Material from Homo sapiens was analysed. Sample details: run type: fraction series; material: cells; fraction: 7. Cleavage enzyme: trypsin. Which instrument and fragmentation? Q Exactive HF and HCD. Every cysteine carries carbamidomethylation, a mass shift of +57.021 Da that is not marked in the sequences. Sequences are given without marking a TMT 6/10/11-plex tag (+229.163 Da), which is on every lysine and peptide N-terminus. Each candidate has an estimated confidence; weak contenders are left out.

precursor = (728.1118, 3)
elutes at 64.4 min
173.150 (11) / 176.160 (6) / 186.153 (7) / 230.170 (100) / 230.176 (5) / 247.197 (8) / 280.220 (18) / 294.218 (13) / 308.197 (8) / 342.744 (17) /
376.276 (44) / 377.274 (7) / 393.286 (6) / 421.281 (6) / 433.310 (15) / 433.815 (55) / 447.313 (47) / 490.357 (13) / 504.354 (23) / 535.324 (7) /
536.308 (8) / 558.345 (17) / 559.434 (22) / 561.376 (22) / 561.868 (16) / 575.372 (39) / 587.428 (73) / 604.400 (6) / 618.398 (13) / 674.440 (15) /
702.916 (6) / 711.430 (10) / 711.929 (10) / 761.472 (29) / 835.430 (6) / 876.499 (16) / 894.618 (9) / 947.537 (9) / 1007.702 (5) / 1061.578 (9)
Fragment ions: {"376.28": "y1", "447.31": "y2", "575.37": "y3", "674.44": "y4", "761.47": "y5", "876.50": "y6", "947.54": "y7", "1061.58": "y8", "587.43": "b1", "294.22": "b1(2+)", "342.74": "b2(2+)", "894.62": "b4", "1007.70": "b5", "504.35": "b5(2+)", "561.38": "b6(2+)", "618.40": "b7(2+)", "711.43": "b9(2+)", "558.35": "y3-NH3", "702.92": "b9-NH3(2+)", "559.43": "a1", "308.20": "PPL internal", "421.28": "PPLL internal", "535.32": "PPLLN internal", "230.17": "intact tag", "711.93": "b9(2+) 13C"}
Candidate sequences: {"KPPLLNNADSVQAK": 0.99}
Chemical formula: C89[13C]12H171N22[15N]3O27
Error: +2.1 ppm
Matched intensity: 75%
Bond coverage: 12 of 13
Protein's organism: Homo sapiens